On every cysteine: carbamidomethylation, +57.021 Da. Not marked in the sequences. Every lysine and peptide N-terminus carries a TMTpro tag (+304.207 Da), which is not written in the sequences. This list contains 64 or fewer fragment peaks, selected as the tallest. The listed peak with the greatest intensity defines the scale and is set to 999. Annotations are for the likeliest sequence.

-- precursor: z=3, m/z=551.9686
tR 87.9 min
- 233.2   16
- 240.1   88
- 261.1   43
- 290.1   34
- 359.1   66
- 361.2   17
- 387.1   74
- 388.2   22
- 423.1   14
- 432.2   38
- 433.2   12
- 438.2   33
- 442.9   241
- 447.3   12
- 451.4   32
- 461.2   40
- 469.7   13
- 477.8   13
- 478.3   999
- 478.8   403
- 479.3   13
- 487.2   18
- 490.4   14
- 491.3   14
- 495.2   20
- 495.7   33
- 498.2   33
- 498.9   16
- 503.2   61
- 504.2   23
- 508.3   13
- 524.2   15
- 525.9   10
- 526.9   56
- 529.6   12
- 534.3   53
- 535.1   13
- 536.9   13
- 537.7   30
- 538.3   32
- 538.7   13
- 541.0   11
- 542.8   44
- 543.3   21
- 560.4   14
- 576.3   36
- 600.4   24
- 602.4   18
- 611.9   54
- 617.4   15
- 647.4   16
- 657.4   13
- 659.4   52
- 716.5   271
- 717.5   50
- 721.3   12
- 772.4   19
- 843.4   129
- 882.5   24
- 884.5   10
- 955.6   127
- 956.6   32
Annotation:
ion	m/z
y3 +AWR	432.2
y4 +A	503.2
y6 +GV	659.4
b5	882.5
b6^2 +I	498.2
b7^2 +G	526.9
b9^2 +VA	611.9
y3 M+1	433.2
y4 M+1	504.2
Putative peptide: LDAYDIGVAAWR (90%)
Modifications: only the fixed ones | Monoisotopic mass: 1652.8847 Da | Precursor mass error: -0.4 ppm | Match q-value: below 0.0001 | Species: Streptomyces formicae | Observed mass: 1652.884 Da | Order not fixed by the main ion series: L1-D5, A10-R12

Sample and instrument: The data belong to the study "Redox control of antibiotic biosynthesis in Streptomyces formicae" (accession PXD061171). Biological source: Streptomyces formicae. Sample details: material: whole-cell biomass; medium: SFM agar; time: 5 days growth. Digestion of the proteins employed trypsin. Spectra were recorded on Orbitrap Eclipse using CID fragmentation. Fragment m/z values are accurate only to about 0.5.